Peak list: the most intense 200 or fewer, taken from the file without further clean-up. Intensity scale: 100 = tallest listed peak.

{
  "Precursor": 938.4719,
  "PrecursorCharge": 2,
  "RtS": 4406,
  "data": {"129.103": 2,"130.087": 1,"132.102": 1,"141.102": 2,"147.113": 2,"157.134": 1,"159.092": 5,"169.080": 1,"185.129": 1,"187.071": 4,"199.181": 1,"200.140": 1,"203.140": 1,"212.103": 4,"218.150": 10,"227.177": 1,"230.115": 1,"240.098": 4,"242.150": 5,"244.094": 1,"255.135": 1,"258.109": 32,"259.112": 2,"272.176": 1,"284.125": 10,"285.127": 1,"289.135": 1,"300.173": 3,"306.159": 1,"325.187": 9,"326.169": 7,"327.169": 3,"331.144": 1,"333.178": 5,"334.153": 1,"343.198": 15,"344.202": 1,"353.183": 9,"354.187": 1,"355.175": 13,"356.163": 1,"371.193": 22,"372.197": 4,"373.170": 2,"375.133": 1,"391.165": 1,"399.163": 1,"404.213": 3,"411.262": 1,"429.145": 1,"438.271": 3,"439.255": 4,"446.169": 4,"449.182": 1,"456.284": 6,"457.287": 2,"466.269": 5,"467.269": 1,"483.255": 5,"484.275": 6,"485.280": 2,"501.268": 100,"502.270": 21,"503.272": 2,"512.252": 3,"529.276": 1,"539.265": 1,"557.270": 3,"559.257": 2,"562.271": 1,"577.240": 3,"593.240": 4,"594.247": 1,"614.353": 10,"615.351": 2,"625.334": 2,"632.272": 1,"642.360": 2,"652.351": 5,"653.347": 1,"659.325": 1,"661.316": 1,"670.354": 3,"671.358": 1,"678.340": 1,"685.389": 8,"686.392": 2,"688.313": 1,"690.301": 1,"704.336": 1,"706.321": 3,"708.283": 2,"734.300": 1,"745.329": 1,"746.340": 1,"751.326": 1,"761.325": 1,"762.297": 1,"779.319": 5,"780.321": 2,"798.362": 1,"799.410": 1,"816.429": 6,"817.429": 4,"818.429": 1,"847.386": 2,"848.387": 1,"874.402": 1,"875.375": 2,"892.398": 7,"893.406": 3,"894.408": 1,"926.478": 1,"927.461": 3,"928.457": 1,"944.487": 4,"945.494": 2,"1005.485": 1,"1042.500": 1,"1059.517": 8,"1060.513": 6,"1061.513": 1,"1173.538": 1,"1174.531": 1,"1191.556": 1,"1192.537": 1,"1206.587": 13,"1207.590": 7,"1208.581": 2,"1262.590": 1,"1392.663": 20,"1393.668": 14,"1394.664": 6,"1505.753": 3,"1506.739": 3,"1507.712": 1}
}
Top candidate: EGALIWFDQMAIPADAK, probability 99%
Chemical formula: C86H130N20O25S; Share of listed intensity explained: 79%; Protein's organism: Brucella abortus; Neutral mass: 1874.929 Da; Residues the ladder does not order: E1-G2
Peak annotations: 129.103 [y1-H2O+], 130.087 [y1-NH3+], 147.113 [y1+], 157.134 [AL-CO internal], 159.092 [imm. W], 185.129 [AL internal], 187.071 [b2+], 199.181 [LI-CO internal], 200.140 [y2-H2O+], 218.150 [y2+], 227.177 [LI internal], 230.115 [a3+], 240.098 [b3-H2O+], 242.150 [GAL internal], 244.094 [DQ internal], 258.109 [b3+], 259.112 [b3+ isotope], 272.176 [IW-CO internal], 284.125 [PAD internal], 285.127 [PAD internal isotope], 300.173 [IW internal], 331.144 [QMA internal], 333.178 [y3+], 343.198 [a4+], 344.202 [a4+ isotope], 353.183 [b4-H2O+], 354.187 [b4-H2O+ isotope], 371.193 [b4+], 372.197 [b4+ isotope], 375.133 [DQM internal], 391.165 [FDQ internal], 404.213 [y4+], 446.169 [DQMA internal], 449.182 [WFD internal], 456.284 [a5+], 457.287 [a5+ isotope], 466.269 [b5-H2O+], 467.269 [b5-H2O+ isotope], 483.255 [y5-H2O+], 484.275 [b5+], 485.280 [b5+ isotope], 501.268 [y5+], 502.270 [y5+ isotope], 503.272 [y5+ 2nd isotope], 562.271 [IWFD internal], 577.240 [WFDQ internal], 614.353 [y6+], 615.351 [y6+ isotope], 642.360 [a6+], 652.351 [b6-H2O+], 670.354 [b6+], 671.358 [b6+ isotope], 685.389 [y7+], 686.392 [y7+ isotope], 799.410 [b7-H2O+], 816.429 [y8+], 817.429 [y8+ isotope], 818.429 [y8+ 2nd isotope], 926.478 [y9-H2O+], 927.461 [y9-NH3+], 928.457 [y9-NH3+ isotope], 944.487 [y9+], 945.494 [y9+ isotope], 1042.500 [b9-H2O+], 1059.517 [y10+], 1060.513 [y10+ isotope], 1061.513 [y10+ 2nd isotope], 1173.538 [b10-H2O+], 1174.531 [b10-NH3+], 1191.556 [b10+], 1206.587 [y11+], 1207.590 [y11+ isotope], 1262.590 [b11+], 1392.663 [y12+], 1393.668 [y12+ isotope], 1394.664 [y12+ 2nd isotope], 1505.753 [y13+]

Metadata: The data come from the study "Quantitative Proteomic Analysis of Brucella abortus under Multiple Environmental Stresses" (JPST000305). Sample organism: Brucella abortus. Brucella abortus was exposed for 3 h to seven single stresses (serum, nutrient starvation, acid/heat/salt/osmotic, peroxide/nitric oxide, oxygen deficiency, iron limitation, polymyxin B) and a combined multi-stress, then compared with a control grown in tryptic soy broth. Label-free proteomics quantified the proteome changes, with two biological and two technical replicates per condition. Recorded for this sample: strain: 104-M; material: cells. The sample was digested using trypsin. Spectra from Q Exactive.